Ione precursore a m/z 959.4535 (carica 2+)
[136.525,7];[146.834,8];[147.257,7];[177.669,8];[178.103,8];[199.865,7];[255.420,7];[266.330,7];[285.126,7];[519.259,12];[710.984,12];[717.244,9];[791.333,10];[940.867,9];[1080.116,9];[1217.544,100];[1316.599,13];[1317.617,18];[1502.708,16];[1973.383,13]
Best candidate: GSSALWVPTLDAAC[Carbamidomethyl]GC[Carbamidomethyl]PR
Est. probability: 60%
Peaks accounted for: 791.33 = y7, 1217.54 = y11, 1316.60 = y12, 1502.71 = y13

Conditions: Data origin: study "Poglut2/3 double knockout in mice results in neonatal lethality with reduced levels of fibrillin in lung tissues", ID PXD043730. The biological source of the sample is Mus musculus. The protein sample was treated with trypsin for digestion. MS instrument: Q Exactive | fragmentation: HCD.